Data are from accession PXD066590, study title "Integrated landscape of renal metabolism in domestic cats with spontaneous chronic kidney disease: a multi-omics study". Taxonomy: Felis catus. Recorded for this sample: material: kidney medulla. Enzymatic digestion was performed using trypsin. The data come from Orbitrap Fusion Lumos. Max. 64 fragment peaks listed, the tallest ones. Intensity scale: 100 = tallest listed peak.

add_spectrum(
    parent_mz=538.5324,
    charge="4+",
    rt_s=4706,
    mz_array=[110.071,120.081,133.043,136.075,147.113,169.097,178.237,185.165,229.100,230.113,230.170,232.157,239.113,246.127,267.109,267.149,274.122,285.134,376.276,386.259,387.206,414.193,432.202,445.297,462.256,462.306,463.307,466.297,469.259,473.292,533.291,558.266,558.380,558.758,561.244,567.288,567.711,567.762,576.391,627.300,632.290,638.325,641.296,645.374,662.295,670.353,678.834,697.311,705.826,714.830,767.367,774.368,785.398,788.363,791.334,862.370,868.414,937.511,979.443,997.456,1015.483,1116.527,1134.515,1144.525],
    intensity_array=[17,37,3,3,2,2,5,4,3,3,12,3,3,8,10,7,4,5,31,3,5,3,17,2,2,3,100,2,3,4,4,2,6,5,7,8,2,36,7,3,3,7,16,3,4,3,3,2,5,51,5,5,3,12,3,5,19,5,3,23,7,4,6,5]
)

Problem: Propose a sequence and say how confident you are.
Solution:
- FFHETEAPRPTDFLSK[TMT6plex], probability 99%

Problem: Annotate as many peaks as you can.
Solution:
376.276 y1
463.307 y2
232.157 y2^2
576.391 y3
645.374 y9^2
432.202 b3
561.244 b4
662.295 b5
791.334 b6
862.370 b7
558.266 b9^2
714.830 b12^2
788.363 b13^2
445.297 y2-H2O
558.380 y3-H2O
414.193 b3-H2O
705.826 b12-H2O^2
267.149 a2
169.097 internal AP
239.113 internal HE-CO
267.109 internal HE
285.134 internal FH
567.288 internal PRPTD
110.071 imm H
120.081 imm F
230.170 tag ion

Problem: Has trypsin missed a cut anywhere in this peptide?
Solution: None present.